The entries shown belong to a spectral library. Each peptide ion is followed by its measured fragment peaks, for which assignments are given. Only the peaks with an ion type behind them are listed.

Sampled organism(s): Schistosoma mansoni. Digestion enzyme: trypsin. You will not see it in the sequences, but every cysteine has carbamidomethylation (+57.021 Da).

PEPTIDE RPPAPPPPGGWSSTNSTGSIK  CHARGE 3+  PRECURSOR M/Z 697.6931
-----
147.112 ... 12.8 "y1"
159.092 ... 47.2 "immonium W"
195.114 ... 4.3 "internal PP"
394.256 ... 3.7 "a4"
422.251 ... 100.0 "b4"
505.298 ... 5.7 "y5"
519.304 ... 24.8 "b5"
592.333 ... 6.1 "y6"
616.359 ... 6.2 "b6"
706.373 ... 9.1 "y7"
713.414 ... 7.2 "b7"
807.424 ... 16.8 "y8"
867.482 ... 16.1 "b9"
894.452 ... 42.9 "y9"
896.511 ... 13.3 "a10"
924.506 ... 53.2 "b10"
981.482 ... 45.4 "y10"
1378.655 ... 31.5 "y14"
-----
ID confidence: near certain